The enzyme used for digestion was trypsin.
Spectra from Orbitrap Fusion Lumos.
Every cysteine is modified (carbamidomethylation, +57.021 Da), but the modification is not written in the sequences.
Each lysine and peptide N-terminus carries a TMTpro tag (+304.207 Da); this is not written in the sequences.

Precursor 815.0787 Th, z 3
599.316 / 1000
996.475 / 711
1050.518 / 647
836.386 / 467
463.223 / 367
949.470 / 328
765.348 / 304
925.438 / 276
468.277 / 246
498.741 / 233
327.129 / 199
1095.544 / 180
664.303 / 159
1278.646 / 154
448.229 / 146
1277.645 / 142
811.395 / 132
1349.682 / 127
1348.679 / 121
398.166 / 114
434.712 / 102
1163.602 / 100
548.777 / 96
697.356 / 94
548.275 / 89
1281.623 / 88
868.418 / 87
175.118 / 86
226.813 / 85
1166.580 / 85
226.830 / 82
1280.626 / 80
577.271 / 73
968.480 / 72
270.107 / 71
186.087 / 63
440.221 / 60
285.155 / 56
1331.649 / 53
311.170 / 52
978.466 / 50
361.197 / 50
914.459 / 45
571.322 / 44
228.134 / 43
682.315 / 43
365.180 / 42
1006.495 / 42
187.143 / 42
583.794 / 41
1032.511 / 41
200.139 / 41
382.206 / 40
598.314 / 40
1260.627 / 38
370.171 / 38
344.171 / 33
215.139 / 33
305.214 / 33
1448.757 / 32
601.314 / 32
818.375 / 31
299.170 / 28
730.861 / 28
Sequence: YMPN[Deamidated]GGAVANITLATSESWR (95%)
Formula: C101[13C]7H168N26[15N]2O34S; Theoretical neutral mass: 2442.2174 Da; Precursor mass error: -1.3 ppm; Bonds covered: 18 of 19; Precursor neutral mass: 2442.214 Da; Residues whose order the peaks leave open: P3-N4
Peak labels: 175.12: y1; 186.09: int(AN); 187.14: int(IT-28); 200.14: int(NI-28); 215.14: int(IT); 228.13: int(NI); 270.11: int(PN[Deamidated]G); 285.16: int(VAN); 299.17: int(ANI); 305.21: tag ion; 327.13: int(PN[Deamidated]GG); 344.17: y2-17; 361.20: y2; 398.17: int(PN[Deamidated]GGA); 448.23: y3; 468.28: b1; 571.32: a2; 577.27: y4; 599.32: b2; 664.30: y5; 765.35: y6; 811.40: b4; 818.38: y7-18; 836.39: y7; 868.42: b5; 925.44: b6; 949.47: y8; 968.48: a7; 978.47: b7-18; 996.48: b7; 1032.51: y9-18; 1050.52: y9; 1095.54: b8; 1163.60: y10; 1166.58: b9; 1260.63: y11-17; 1277.65: y11; 1278.65: y11+i; 1280.63: b10; 1281.62: b10+i; 1331.65: y12-17; 1348.68: y12; 1349.68: y12+i